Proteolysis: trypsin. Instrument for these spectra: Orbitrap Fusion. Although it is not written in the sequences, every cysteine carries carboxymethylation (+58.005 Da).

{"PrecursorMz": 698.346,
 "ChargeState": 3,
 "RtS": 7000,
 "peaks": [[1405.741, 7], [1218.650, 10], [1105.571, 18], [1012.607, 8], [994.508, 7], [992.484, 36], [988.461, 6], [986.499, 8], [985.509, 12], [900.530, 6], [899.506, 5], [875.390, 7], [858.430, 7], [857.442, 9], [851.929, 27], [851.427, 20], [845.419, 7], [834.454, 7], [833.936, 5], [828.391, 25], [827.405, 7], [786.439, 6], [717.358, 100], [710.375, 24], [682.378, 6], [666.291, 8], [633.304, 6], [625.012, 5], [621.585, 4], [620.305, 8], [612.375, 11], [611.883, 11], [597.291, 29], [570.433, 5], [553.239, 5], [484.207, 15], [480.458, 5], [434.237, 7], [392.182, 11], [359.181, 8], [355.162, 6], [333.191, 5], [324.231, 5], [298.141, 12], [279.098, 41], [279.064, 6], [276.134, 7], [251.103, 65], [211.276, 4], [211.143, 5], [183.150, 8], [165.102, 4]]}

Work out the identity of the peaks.
183.150: internal-IP-CO; 211.143: internal-IP; 251.103: a2; 276.134: internal-FQ; 279.098: b2; 298.141: internal-PAE; 333.191: y2; 355.162: internal-PAEG; 359.181: y6^2+; 392.182: b3; 434.237: y3; 484.207: internal-PAEGE; 597.291: internal-PAEGEL; 620.305: y5; 717.358: y6; 827.405: y7-H2O; 828.391: y7-NH3; 845.419: y7; 851.427: y15^2+; 851.929: y15^2+ M+1; 988.461: b9; 992.484: y8; 1105.571: y9; 1218.650: y10

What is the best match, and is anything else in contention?
#1 DYIPAEGELLFQPGETWK (0.99)

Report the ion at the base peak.
m/z 717.358 is identified as y6, representing the last 6 residues (PGETWK), charge 1+.

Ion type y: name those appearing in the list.
y2, y3, y5, y6, y7, y8, y9, y10 and y15.

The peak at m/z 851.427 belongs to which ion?
Ion: y15^2+. m/z: 851.427. Corresponds to the last 15 residues (PAEGELLFQPGETWK), charge 2+.